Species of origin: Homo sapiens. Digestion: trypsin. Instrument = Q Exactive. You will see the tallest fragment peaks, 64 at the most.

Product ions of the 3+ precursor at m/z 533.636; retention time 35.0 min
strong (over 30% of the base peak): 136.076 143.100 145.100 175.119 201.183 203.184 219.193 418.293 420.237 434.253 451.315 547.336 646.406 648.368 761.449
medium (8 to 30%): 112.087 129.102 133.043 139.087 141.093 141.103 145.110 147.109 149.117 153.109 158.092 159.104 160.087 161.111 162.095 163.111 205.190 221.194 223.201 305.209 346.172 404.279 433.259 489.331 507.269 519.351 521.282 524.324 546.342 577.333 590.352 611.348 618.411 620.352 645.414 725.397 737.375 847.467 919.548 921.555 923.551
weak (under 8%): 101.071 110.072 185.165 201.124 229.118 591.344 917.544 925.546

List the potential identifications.
(itraq8)-ELVLDNC(cam)K(itraq8)
Estimated confidence: firm, 98%

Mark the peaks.
451.32: y1 +K(itraq8), 611.35: y2 +C(cam), 725.40: y3 +N, 434.25: b1 +(itraq8)-E, 547.34: b2 +L, 646.41: b3 +V, 618.41: a3, 133.04: imm(C(cam)), 305.21: tag ion

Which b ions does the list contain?
b1, b2 and b3.

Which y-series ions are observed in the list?
y1, y2 and y3.

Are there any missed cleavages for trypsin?
Missed sites: 0.